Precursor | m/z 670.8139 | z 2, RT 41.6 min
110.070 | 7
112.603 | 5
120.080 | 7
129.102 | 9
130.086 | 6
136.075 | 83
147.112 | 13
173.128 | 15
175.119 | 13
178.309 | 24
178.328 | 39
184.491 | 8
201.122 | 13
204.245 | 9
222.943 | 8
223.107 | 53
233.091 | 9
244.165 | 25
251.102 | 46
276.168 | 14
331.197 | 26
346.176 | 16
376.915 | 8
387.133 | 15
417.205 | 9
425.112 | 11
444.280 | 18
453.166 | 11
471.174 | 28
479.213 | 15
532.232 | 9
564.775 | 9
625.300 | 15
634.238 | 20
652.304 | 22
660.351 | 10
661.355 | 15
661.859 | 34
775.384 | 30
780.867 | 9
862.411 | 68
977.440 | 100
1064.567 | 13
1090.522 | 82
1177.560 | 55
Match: YSLDSSEDISPK
Estimated probability: 0.99
Also possible: none found
Modifications: none
Mass error: -0.8 ppm
Share of listed intensity explained: 65%
Cleavages seen: 9 of 11
Precursor neutral mass: 1339.613 Da
Fragment annotation:
  977.440 y9
  136.075 Y immonium
  1090.522 y10
  862.411 y8
  1177.560 y11
  223.107 a2
  251.102 b2
  775.384 y7
  331.197 y3
  244.165 y2
  444.280 y4
  346.176 b3-H2O
  479.213 b4
  173.128 internal-SL-CO
  147.112 y1
  201.122 internal-SL
  129.102 y1-H2O
  233.091 b2-H2O
  130.086 y1-NH3

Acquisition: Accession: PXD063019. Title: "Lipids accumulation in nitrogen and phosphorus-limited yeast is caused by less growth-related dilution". Organisms in this study: Yarrowia lipolytica and Rhodotorula toruloides. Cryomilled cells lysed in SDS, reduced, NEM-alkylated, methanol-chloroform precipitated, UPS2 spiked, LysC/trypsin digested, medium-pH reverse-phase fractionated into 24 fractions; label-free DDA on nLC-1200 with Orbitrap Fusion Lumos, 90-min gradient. Protease for the digest: trypsin. Fragmentation: HCD.